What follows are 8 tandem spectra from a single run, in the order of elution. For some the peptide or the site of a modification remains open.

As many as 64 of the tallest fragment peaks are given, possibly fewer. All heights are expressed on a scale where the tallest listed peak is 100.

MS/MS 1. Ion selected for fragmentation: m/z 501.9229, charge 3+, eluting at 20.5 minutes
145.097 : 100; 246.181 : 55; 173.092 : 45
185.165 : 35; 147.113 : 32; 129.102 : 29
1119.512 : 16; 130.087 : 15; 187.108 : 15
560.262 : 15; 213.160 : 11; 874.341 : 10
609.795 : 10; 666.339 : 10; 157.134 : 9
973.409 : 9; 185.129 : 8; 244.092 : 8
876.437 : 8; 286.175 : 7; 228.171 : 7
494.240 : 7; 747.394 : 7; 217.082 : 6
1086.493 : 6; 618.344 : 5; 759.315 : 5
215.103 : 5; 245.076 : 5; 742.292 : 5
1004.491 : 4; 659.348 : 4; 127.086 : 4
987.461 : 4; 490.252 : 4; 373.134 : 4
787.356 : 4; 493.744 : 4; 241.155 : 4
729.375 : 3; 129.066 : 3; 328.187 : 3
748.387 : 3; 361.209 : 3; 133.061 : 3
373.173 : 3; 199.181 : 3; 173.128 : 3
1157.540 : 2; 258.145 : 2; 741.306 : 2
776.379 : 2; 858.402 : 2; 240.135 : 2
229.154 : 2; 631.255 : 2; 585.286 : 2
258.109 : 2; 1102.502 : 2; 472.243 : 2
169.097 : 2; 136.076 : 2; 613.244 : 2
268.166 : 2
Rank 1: TALVDQEEKEDVK (0.99)
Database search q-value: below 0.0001; Precursor neutral mass: 1502.747 Da
Annotation:
m/z 147.113: y1+ +K
m/z 246.181: y2+ +V
m/z 361.209: y3+ +D
m/z 490.252: y4+ +E
m/z 618.344: y5+ +K
m/z 747.394: y6+ +E
m/z 876.437: y7+ +E
m/z 1004.491: y8+ +Q
m/z 1119.512: y9+ +D
m/z 560.262: y9++
m/z 609.795: y10++ +V
m/z 666.339: y11++ +L
m/z 173.092: b2+ +TA
m/z 286.175: b3+ +L
m/z 129.102: y1-H2O+
m/z 130.087: y1-NH3+
m/z 228.171: y2-H2O+
m/z 229.154: y2-NH3+
m/z 472.243: y4-H2O+
m/z 729.375: y6-H2O+
m/z 987.461: y8-NH3+
m/z 493.744: y8-H2O++
m/z 494.240: y8-NH3++
m/z 1102.502: y9-NH3+
m/z 268.166: b3-H2O+
m/z 145.097: a2+
m/z 157.134: int. AL-CO
m/z 185.129: int. AL
m/z 185.165: int. LV-CO
m/z 187.108: int. VD-CO
m/z 213.160: int. LV
m/z 215.103: int. VD
m/z 217.082: int. ED-CO
m/z 240.135: int. EK-H2O
m/z 244.092: int. DQ
m/z 245.076: int. ED
m/z 258.109: int. QE
m/z 258.145: int. EK
m/z 328.187: int. LVD
m/z 373.134: int. DQE
m/z 373.173: int. KED

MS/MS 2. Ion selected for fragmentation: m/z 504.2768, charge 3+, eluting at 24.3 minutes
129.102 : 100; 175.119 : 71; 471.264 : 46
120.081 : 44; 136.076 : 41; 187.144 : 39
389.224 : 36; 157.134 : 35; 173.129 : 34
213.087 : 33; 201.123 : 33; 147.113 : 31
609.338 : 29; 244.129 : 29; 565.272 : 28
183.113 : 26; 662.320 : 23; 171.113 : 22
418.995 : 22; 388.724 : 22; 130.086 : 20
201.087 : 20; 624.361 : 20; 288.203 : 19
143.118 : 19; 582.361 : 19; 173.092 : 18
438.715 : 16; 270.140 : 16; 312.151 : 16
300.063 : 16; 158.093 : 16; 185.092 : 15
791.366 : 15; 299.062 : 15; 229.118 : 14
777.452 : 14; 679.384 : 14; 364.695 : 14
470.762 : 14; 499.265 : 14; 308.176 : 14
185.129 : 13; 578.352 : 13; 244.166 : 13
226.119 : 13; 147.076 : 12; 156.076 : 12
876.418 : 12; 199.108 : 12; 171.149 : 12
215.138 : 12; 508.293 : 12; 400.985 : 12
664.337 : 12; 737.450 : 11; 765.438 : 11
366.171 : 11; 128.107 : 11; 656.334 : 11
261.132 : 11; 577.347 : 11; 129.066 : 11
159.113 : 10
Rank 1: RTGHSLLHTLYGR (0.90)
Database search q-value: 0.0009; Precursor neutral mass: 1509.809 Da
Annotation:
m/z 175.119: y1+ +R
m/z 508.293: y4+ +LYG
m/z 609.338: y5+ +T
m/z 158.093: b3++ +RTG
m/z 270.140: b5++ +HS
m/z 765.438: b7+ +LL
m/z 364.695: y6-H2O++
m/z 261.132: b5-H2O++
m/z 136.076: immonium Y

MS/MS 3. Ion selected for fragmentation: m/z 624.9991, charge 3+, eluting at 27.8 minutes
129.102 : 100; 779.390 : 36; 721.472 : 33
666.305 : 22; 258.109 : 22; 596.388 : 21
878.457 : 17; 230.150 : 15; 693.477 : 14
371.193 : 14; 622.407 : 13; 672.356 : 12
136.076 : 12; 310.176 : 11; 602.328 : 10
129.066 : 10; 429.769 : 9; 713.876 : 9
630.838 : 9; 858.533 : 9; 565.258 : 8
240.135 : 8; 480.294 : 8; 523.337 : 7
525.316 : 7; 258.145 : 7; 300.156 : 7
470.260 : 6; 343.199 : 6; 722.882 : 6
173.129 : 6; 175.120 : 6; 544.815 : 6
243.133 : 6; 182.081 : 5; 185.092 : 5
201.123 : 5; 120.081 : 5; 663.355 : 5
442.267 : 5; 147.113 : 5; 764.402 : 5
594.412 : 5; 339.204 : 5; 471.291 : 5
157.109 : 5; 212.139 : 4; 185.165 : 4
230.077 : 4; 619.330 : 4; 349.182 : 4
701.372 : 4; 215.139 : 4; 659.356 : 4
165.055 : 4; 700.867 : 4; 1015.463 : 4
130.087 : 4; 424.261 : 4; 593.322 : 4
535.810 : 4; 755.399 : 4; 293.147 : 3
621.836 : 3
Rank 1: LQ[Deamidated]ELQGRLSPVAEEFR (0.20); LQELQ[Deamidated]GRLSPVAEEFR (0.15)
Precursor neutral mass: 1871.975 Da
Annotation (best match):
m/z 175.120: y1+ +R
m/z 602.328: y10++
m/z 630.838: y11++ +G
m/z 243.133: b2+ +LQ[Deamidated]
m/z 470.260: b8++
m/z 157.109: y1-H2O+
m/z 593.322: y10-H2O++
m/z 621.836: y11-H2O++
m/z 215.139: a2+
m/z 619.330: prec-NH3+++
m/z 120.081: immonium F

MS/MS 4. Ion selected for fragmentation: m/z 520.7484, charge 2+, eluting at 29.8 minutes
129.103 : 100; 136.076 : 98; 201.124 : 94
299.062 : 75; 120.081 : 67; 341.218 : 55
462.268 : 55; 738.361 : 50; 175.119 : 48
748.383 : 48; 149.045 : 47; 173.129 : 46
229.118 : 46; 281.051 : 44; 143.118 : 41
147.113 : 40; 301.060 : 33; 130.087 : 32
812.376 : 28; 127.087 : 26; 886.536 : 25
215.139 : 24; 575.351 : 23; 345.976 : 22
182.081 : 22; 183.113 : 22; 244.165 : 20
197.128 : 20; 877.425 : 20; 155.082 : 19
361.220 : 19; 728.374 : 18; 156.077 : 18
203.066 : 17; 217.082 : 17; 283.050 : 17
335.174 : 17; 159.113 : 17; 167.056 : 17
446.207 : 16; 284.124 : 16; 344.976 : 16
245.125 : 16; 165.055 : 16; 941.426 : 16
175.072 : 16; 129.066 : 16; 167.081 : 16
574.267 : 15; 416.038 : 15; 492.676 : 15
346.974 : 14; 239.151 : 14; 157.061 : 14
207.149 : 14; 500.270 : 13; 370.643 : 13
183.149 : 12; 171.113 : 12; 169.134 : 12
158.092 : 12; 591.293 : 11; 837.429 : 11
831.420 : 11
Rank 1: VEVRPM[Oxidation]MY (0.60)
Precursor neutral mass: 1039.482 Da
Annotation:
m/z 182.081: y1+ +Y
m/z 812.376: y6+
m/z 941.426: y7+ +E
m/z 229.118: b2+ +VE
m/z 728.374: b6+
m/z 748.383: y6-CH4SO+
m/z 877.425: y7-CH4SO+
m/z 201.124: a2+
m/z 136.076: immonium Y

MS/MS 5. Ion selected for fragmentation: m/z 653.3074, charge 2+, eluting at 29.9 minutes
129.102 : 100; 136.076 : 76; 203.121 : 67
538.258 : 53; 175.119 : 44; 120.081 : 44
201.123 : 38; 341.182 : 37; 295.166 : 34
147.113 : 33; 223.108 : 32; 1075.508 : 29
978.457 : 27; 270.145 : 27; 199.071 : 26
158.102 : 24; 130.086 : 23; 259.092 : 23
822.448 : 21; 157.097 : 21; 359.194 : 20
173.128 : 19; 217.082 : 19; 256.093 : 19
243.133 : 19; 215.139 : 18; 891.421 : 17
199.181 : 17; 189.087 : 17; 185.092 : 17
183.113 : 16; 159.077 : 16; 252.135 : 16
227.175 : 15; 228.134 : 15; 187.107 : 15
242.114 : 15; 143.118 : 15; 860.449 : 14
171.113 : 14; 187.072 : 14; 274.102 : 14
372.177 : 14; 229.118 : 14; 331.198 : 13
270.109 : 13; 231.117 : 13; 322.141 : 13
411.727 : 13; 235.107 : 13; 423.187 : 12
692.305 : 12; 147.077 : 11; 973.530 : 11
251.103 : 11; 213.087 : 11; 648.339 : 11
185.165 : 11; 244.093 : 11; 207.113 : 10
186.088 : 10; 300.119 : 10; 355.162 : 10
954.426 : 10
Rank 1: MVPSDQGEMALK (0.65)
Precursor neutral mass: 1304.600 Da
Annotation:
m/z 147.113: y1+ +K
m/z 648.339: y6+
m/z 891.421: y8+ +DQ
m/z 978.457: y9+ +S
m/z 1075.508: y10+ +P
m/z 538.258: y10++
m/z 231.117: b2+ +MV
m/z 129.102: y1-H2O+
m/z 130.086: y1-NH3+
m/z 203.121: a2+

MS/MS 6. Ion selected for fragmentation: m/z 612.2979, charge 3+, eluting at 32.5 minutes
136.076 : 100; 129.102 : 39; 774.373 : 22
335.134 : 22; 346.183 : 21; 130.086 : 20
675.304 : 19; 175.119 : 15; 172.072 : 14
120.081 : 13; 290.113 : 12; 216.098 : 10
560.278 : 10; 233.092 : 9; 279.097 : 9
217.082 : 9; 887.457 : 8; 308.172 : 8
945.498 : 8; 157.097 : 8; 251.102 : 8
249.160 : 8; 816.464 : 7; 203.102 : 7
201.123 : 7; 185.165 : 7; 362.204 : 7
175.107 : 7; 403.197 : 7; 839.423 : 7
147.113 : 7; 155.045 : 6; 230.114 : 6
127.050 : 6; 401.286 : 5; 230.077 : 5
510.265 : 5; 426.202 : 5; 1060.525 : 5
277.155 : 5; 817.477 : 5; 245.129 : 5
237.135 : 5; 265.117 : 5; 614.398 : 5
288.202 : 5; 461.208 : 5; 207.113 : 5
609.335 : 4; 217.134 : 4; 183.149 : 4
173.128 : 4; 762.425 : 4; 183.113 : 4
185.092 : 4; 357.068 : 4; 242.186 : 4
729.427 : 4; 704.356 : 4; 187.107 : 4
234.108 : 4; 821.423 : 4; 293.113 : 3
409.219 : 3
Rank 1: TTGLHVTEYEDNLKQS (0.90)
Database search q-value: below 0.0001; Precursor neutral mass: 1833.872 Da
Annotation:
m/z 234.108: y2+ +QS
m/z 362.204: y3+ +K
m/z 704.356: y6+ +DNL
m/z 203.102: b2+ +TT
m/z 510.265: b5+ +GLH
m/z 609.335: b6+ +V
m/z 839.423: b8+ +TE
m/z 216.098: y2-H2O+
m/z 217.082: y2-NH3+
m/z 185.092: b2-H2O+
m/z 175.107: a2+
m/z 308.172: int. GLH
m/z 409.219: int. TGLH
m/z 136.076: immonium Y

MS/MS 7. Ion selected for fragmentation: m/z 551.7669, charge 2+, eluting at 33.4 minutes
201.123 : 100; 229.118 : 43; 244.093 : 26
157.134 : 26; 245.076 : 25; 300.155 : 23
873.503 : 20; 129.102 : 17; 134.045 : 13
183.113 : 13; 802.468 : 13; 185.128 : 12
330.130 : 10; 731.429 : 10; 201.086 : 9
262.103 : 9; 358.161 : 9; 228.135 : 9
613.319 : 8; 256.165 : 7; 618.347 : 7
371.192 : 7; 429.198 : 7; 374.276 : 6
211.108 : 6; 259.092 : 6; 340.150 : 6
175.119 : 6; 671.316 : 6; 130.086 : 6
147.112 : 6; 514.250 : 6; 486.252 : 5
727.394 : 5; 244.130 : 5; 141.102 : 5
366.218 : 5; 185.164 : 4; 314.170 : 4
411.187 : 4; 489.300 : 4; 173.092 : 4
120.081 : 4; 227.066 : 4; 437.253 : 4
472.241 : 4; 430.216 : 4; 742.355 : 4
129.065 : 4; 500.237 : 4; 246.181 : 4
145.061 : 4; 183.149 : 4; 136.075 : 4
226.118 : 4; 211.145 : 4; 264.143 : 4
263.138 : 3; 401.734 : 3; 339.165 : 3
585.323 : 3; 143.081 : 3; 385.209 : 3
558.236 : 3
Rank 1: ALAEEVEVQD (0.99)
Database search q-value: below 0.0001; Precursor neutral mass: 1101.519 Da
Annotation:
m/z 134.045: y1+ +D
m/z 262.103: y2+ +Q
m/z 185.128: b2+ +AL
m/z 256.165: b3+ +A
m/z 385.209: b4+ +E
m/z 514.250: b5+ +E
m/z 613.319: b6+ +V
m/z 742.355: b7+ +E
m/z 244.093: y2-H2O+
m/z 245.076: y2-NH3+
m/z 157.134: a2+
m/z 486.252: a5+
m/z 585.323: a6+
m/z 314.170: int. LAE
m/z 330.130: int. AEE
m/z 340.150: int. EEV-H2O
m/z 358.161: int. EEV
m/z 429.198: int. AEEV

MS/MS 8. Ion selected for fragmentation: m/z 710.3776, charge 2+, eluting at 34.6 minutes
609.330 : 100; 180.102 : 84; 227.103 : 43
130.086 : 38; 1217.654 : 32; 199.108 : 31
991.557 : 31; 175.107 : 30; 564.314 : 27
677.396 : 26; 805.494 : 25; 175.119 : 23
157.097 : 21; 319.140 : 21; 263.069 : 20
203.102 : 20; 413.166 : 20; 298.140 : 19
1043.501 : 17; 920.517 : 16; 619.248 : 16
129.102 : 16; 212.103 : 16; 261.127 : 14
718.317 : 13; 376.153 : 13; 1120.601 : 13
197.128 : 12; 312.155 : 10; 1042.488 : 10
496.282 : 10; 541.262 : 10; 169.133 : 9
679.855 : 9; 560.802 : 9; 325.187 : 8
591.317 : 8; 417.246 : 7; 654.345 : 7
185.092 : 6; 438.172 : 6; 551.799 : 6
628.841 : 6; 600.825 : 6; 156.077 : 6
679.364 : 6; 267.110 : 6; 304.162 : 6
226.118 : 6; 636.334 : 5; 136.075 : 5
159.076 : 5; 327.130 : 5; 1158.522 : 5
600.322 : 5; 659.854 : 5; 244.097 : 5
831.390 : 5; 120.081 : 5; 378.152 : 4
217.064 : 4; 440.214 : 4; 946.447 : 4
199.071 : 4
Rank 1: TTPEADKIFLER (0.99)
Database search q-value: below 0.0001; Precursor neutral mass: 1418.741 Da
Annotation:
m/z 175.119: y1+ +R
m/z 304.162: y2+ +E
m/z 417.246: y3+ +L
m/z 564.314: y4+ +F
m/z 677.396: y5+ +I
m/z 805.494: y6+ +K
m/z 920.517: y7+ +D
m/z 991.557: y8+ +A
m/z 496.282: y8++
m/z 1120.601: y9+ +E
m/z 560.802: y9++
m/z 1217.654: y10+ +P
m/z 609.330: y10++
m/z 659.854: y11++ +T
m/z 203.102: b2+ +TT
m/z 551.799: y9-H2O++
m/z 600.322: y10-H2O++
m/z 185.092: b2-H2O+
m/z 175.107: a2+
m/z 199.108: int. TP
m/z 227.103: int. PE
m/z 298.140: int. PEA
m/z 413.166: int. PEAD
m/z 541.262: int. PEADK
m/z 654.345: int. PEADKI
m/z 120.081: immonium F
m/z 600.825: y10-H2O++ isotope

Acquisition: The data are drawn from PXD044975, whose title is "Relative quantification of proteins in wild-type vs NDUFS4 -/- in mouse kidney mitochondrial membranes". Source organism: Mus musculus. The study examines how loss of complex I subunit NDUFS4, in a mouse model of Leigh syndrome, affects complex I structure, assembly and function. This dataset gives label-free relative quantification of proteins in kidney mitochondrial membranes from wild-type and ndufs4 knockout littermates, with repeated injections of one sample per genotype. Digestion: trypsin. Data were collected with HCD fragmentation on Q Exactive HF.